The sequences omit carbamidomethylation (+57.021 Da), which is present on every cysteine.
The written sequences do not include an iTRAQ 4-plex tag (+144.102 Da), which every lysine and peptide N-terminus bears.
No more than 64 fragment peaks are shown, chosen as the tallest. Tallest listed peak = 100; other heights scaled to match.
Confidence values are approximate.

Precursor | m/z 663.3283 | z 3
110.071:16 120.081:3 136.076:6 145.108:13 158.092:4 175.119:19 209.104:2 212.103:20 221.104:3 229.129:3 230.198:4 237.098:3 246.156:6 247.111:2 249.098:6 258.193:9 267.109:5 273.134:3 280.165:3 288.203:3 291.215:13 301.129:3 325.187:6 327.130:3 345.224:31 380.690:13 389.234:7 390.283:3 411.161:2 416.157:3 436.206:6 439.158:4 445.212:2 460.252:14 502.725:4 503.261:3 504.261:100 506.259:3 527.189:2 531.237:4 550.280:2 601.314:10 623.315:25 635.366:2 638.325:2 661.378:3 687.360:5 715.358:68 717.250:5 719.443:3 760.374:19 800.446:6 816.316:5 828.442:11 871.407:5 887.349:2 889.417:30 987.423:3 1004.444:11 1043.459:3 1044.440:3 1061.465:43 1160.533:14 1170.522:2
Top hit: IMDPNIVGN(deam)EHYDVAR (secure)
Calculated mass: 1986.9591 Da
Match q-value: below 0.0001
Neutral mass: 1986.963 Da
Peak labels:
Imm-H: 110.071
Imm-Y: 136.076
cleaved tag: 145.108
y1-NH3: 158.092
y1: 175.119
int(PN): 212.103
y2-NH3: 229.129
a1: 230.198
y2: 246.156
int(EH-H2O): 249.098
b1: 258.193
int(EH): 267.109
int(HY-CO): 273.134
int(HY): 301.129
int(PNI): 325.187
int(DPN): 327.130
y3: 345.224
y6^2: 380.690
b2: 389.234
int(HYD): 416.157
y7-H2O^2: 436.206
int(GN(deam)EH): 439.158
y7^2: 445.212
y4: 460.252
y8^2: 502.725
b3: 504.261
y9^2: 531.237
b4: 601.314
y5: 623.315
a5: 687.360
b5: 715.358
y6: 760.374
a6: 800.446
b6: 828.442
y7-H2O: 871.407
y7: 889.417
y8-NH3: 987.423
y8: 1004.444
y9-H2O: 1043.459
y9-NH3: 1044.440
y9: 1061.465
y10: 1160.533

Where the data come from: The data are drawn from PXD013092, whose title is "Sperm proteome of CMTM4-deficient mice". The sample material stems from Mus musculus. Sample details: material: sperm; itraq mix: Cmtm4 knockout and wild type. Proteins were proteolysed with trypsin. Instrument for these spectra: Q Exactive.